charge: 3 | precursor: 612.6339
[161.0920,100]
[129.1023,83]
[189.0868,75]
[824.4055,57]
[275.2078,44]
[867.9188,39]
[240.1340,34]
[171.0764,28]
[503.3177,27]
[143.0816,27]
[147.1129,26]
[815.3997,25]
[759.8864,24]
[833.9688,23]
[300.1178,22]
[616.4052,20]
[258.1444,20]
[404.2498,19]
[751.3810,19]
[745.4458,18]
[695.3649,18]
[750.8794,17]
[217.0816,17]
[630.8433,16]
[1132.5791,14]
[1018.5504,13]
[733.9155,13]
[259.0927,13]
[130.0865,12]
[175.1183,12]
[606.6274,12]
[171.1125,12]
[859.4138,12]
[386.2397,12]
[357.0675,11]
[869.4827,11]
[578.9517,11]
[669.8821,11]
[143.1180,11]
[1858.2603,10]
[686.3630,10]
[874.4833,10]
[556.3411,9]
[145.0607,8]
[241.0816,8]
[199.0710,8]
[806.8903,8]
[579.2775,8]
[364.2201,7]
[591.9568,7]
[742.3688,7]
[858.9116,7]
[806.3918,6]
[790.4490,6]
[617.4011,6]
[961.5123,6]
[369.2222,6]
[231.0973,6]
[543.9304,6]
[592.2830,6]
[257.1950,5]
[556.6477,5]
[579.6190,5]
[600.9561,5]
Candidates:
1) TSEEEKNGSEELVEKK 0.99
Monoisotopic mass: 1834.8796 Da
Share of listed intensity explained: 80%
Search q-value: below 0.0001
Measured neutral mass: 1834.880 Da
Identified fragments: 129.1023 y1-H2O, 130.0865 y1-NH3, 145.0607 GS internal, 147.1129 y1, 161.0920 a2, 171.0764 b2-H2O, 189.0868 b2, 199.0710 SE-H2O internal, 217.0816 SE internal, 231.0973 EE-CO internal, 240.1340 EK-H2O internal, 241.0816 EE-H2O internal, 257.1950 y2-H2O, 258.1444 EK internal, 259.0927 EE internal, 275.2078 y2, 300.1178 b3-H2O, 364.2201 y6-H2O(2+), 386.2397 y3-H2O, 404.2498 y3, 503.3177 y4, 578.9517 y15(3+), 606.6274 precursor-H2O(3+), 616.4052 y5, 630.8433 y11(2+), 686.3630 y12-H2O(2+), 695.3649 y12(2+), 745.4458 y6, 750.8794 y13-H2O(2+), 751.3810 y13-H2O(2+) M+1, 759.8864 y13(2+), 815.3997 y14-H2O(2+), 824.4055 y14(2+), 858.9116 y15-H2O(2+), 859.4138 y15-NH3(2+), 867.9188 y15(2+), 874.4833 y7, 961.5123 y8, 1018.5504 y9, 1132.5791 y10

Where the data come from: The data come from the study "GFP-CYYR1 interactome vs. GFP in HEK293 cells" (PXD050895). Sample organism: Homo sapiens. Sample conditions: strain: HEK293; material: cell lysate; extract: GFP-Trap affinity pull-down. The peptides come from proteins digested with trypsin. Measured on Q Exactive HF-X (HCD).